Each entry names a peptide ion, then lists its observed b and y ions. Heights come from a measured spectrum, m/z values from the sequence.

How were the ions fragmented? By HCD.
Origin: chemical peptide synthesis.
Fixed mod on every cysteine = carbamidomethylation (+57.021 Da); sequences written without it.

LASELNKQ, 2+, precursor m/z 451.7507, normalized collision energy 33
• 147.076 31 y(1)
• 185.128 91 b(2)
• 272.160 10 b(3)
• 275.171 72 y(2)
• 378.716 11 b(7)++
• 389.214 55 y(3)
• 401.203 6 b(4)
• 502.298 43 y(4)
• 631.341 18 y(5)
• 718.373 100 y(6)
• 789.410 58 y(7)

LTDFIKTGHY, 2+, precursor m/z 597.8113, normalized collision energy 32
• 182.081 27 y(1)
• 215.139 41 b(2)
• 303.156 3 y(5)++
• 319.140 39 y(2)
• 330.166 37 b(3)
• 359.698 4 y(6)++
• 376.162 24 y(3)
• 433.232 26 y(7)++
• 477.209 62 y(4)
• 490.745 33 y(8)++
• 507.274 6 b(9)++
• 541.269 53 y(9)++
• 605.304 100 y(5)
• 718.388 58 y(6)
• 819.461 2 b(7)
• 865.457 39 y(7)
• 876.483 3 b(8)
• 980.484 67 y(8)
• 1013.541 4 b(9)
• 1081.531 29 y(9)

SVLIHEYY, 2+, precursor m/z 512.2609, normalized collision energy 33
• 182.081 74 y(1)
• 187.108 100 b(2)
• 300.192 18 b(3)
• 345.145 8 y(2)
• 413.276 2 b(4)
• 419.211 4 y(6)++
• 474.187 3 y(3)
• 550.335 12 b(5)
• 611.246 94 y(4)
• 679.377 26 b(6)
• 724.330 23 y(5)
• 837.414 53 y(6)
• 842.441 7 b(7)